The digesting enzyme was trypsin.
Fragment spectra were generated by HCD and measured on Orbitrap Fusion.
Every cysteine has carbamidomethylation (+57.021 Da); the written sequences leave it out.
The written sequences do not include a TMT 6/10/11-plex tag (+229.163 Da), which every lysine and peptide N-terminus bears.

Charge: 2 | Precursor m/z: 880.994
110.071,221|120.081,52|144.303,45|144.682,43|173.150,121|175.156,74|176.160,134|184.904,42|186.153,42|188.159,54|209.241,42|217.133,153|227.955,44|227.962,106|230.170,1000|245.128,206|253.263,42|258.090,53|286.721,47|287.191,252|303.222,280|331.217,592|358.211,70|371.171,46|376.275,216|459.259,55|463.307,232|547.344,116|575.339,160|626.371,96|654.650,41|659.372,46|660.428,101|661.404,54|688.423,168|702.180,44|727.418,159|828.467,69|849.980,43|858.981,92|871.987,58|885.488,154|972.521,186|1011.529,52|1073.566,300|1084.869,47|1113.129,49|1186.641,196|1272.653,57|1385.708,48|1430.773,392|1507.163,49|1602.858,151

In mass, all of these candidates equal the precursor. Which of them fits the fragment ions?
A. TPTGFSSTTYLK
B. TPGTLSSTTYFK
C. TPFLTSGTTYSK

Option C: TPFLTSGTTYSK. The counts of b and y ions that match are 5 for A, 4 for B and 14 for C.

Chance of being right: 99%
Peak assignments:
- y1, 376.275
- y2, 463.307
- y3, 626.371
- y4, 727.418
- y5, 828.467
- y6, 885.488
- y7, 972.521
- y8, 1073.566
- y9, 1186.641
- y11, 1430.773
- b1, 331.217
- b3, 575.339
- b4, 688.423
- b11, 1385.708
- a1, 303.222
- a3, 547.344
- a4, 660.428
- precursor-H2O^2, 871.987
- PF-CO internal, 217.133
- PF internal, 245.128
- PFL internal, 358.211
- PFLT internal, 459.259
- imm. F, 120.081
- whole tag, 230.170